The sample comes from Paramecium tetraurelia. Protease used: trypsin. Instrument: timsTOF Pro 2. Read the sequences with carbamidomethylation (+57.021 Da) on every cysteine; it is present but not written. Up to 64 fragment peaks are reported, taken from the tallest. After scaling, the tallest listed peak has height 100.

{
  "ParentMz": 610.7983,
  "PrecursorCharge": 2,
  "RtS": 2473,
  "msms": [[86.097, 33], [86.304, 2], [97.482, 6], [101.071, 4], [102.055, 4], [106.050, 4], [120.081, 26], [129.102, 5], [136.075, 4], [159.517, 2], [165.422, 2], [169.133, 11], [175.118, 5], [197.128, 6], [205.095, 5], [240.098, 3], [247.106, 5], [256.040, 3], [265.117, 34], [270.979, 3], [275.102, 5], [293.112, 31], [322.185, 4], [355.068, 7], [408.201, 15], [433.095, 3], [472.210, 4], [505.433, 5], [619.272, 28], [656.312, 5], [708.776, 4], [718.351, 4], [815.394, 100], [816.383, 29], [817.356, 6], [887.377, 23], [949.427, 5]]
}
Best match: EYLPVFHCR
Posterior probability: 99%
Molecular formula: C56H81N15O14S
Theoretical neutral mass: 1219.5808 Da
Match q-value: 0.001
Order not shown by the fragments: E1-Y2, P4-V5, H7-C8
Marked peaks:
ion	m/z
Imm-L/I	86.097
a1	102.055
Imm-F	120.081
Imm-Y	136.075
internal PV-CO	169.133
y1	175.118
internal PV	197.128
a2	265.117
b2-H2O	275.102
b2	293.112
y6^2	408.201
y3	472.210
y4	619.272
y6	815.394